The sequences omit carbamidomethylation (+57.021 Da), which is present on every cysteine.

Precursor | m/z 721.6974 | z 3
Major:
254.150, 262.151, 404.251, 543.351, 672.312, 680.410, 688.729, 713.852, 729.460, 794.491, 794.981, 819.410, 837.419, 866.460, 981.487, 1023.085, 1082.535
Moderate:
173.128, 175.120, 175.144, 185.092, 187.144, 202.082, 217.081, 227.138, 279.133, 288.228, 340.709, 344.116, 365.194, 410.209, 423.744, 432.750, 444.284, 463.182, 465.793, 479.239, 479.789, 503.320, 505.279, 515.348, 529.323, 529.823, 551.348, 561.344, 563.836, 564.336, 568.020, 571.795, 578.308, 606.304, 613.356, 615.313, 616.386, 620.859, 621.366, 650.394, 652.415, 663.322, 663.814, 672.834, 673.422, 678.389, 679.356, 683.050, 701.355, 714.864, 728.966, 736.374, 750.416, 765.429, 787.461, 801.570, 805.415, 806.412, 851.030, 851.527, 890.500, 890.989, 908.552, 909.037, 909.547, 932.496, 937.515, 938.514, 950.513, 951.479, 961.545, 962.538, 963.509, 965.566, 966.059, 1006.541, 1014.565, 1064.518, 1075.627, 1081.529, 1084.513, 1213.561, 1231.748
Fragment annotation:
404.25: y4
503.32: y5
650.39: y6
765.43: y7
866.46: y8
981.49: y9
1082.54: y10
1213.56: y11
365.19: b3
479.24: b4
578.31: b5
679.36: b6
736.37: b7
837.42: b8
950.51: b9
1081.53: b10
819.41: b8-H2O
410.21: b8-H2O++
932.50: b9-H2O
1064.52: b10-NH3
Possible peptides:
  NLHNVTGTLMTDTDFVSAVK (confidence 0.99)
Modified residues: none
Calculated mass: 2162.0678 Da
Mass error: +1.2 ppm
Intensity explained: 23%
Bonds covered: 14 of 19
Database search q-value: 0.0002
Measured neutral mass: 2162.070 Da

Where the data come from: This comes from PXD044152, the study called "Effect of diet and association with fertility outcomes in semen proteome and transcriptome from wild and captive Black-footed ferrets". This sample is of Mustela nigripes origin. Experimental condition: material: semen (pooled by diet group); method: C18 nanoLC 60 min, Orbitrap Exploris 480, data-dependent acquisition. Proteins were cut into peptides with trypsin.